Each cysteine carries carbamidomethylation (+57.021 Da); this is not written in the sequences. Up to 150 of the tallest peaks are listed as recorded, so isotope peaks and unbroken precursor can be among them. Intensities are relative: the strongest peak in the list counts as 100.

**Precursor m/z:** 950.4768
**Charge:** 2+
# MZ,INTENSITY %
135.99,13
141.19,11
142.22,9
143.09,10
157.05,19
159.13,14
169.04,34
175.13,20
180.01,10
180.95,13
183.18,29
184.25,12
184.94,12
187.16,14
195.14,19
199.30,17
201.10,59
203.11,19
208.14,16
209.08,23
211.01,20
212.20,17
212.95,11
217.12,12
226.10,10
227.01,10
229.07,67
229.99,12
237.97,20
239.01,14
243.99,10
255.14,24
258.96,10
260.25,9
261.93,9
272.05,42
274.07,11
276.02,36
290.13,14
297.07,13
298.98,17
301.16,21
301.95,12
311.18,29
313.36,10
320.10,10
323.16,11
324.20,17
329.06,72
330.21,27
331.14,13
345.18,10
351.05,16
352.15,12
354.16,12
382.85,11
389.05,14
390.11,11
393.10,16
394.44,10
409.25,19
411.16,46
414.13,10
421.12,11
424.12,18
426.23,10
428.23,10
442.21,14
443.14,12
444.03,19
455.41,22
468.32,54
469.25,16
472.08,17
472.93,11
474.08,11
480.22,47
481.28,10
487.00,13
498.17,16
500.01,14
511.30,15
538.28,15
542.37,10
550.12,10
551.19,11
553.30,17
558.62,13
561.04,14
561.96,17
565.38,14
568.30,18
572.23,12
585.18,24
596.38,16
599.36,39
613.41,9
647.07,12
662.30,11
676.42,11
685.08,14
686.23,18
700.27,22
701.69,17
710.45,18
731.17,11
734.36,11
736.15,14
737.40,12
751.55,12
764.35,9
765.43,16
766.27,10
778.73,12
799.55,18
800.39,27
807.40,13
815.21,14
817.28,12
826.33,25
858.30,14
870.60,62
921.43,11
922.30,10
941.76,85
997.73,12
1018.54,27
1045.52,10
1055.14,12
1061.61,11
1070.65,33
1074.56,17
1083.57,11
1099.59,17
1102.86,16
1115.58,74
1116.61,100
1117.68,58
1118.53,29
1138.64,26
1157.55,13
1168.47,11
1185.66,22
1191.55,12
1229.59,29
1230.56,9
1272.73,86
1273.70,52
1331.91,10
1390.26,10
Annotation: 175.13 [y1 +R], 272.05 [y2 +P], 468.32 [y4 +PV], 599.36 [y5 +M], 799.55 [y7 +LS], 870.60 [y8 +A], 1070.65 [y10 +TV], 1185.66 [y11 +D], 1272.73 [y12 +S], 226.10 [b2 +QP], 428.23 [b4 +SD], 255.14 [y2-NH3], 208.14 [b2-H2O], 209.08 [b2-NH3], 411.16 [b4-NH3], 498.17 [b5-NH3], 1083.57 [b11-H2O], 941.76 [prec-H2O++], 469.25 [y4 isotope], 1273.70 [y12 isotope]
Sequence: QPSDSISDTVALSMPVPR
Estimated probability: 99%
Lower-ranked matches: none close
Mods: none
Molecular formula: C80H134N22O29S
Monoisotopic mass: 1898.9408 Da
Explained intensity: 23%
Bond coverage: 11 of 17
Order not shown by the fragments: Q1-P2, S3-D4, S5-I6, T9-V10, L12-S13, P15-V16

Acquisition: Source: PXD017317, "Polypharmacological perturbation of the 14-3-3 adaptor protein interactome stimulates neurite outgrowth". The sample was taken from Rattus norvegicus. The sample: material: cortical neuron lysate; time: 7 days in vitro; extract: GST-14-3-3 epsilon pull-down. Proteins were subjected to digestion with trypsin. Which instrument? Orbitrap Fusion. Fragment tolerance: 0.5 m/z.